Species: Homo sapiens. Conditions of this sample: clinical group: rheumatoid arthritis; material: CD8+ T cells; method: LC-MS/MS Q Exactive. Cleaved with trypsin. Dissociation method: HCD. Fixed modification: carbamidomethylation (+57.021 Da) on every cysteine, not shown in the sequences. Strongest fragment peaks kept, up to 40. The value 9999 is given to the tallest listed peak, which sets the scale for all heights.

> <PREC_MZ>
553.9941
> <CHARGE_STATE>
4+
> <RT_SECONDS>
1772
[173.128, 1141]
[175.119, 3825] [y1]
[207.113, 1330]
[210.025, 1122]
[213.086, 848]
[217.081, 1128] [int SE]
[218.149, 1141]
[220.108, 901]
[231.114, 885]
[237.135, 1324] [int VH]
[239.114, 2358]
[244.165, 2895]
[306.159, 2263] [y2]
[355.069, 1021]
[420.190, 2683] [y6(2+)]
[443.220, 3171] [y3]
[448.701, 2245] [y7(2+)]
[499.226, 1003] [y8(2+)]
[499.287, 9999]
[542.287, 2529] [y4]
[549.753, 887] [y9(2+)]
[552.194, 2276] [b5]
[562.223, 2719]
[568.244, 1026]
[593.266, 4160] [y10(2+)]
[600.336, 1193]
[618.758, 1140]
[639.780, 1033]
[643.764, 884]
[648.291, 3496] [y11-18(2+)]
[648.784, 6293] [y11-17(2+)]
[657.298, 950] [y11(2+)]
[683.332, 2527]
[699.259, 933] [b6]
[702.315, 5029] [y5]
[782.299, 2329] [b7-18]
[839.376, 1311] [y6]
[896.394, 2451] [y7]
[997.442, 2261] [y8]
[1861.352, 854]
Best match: YGDSEFTVQSTTGHCVHMR picked at isotope +1 [good]
Mods: only the fixed ones; Molecular formula: C92H138N28O32S2; Theoretical neutral mass: 2210.9473 Da; Explained intensity: 60%; Bonds covered: 13 of 18; From protein: Heterogeneous nuclear ribonucleoprotein F (HNRNPF, P52597); Order not fixed by the main ion series: Y1-E5, T7-V8